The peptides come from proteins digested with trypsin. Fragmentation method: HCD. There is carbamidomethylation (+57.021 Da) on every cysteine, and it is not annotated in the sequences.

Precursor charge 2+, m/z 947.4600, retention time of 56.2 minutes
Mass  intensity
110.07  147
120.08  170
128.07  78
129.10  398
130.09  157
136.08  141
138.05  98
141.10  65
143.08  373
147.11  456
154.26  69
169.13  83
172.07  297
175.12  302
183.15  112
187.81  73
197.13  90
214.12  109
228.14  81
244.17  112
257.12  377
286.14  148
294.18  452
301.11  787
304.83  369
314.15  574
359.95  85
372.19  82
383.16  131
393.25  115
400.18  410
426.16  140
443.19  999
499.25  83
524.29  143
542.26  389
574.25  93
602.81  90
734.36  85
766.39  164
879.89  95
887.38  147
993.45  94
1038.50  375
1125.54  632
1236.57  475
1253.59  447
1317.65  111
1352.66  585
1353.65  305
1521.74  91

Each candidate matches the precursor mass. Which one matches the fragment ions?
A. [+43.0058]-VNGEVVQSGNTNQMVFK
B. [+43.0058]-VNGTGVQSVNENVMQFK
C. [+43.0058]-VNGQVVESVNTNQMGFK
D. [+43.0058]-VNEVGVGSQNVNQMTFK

Best fit: A

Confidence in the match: firm, 99%
Peak assignments:
  120.08 imm. F
  129.10 y1-18
  130.09 y1-17
  143.08 b1
  147.11 y1
  172.07 internal-NG
  228.14 internal-VQ
  257.12 b2
  286.14 internal-GEV
  294.18 y2
  301.11 internal-NGE
  314.15 b3
  372.19 internal-VQSG
  393.25 y3
  400.18 internal-NGEV
  426.16 b4-17
  443.19 b4
  524.29 y4
  542.26 b5
  766.39 y6
  1038.50 y9
  1125.54 y10
  1236.57 y11-17
  1253.59 y11
  1352.66 y12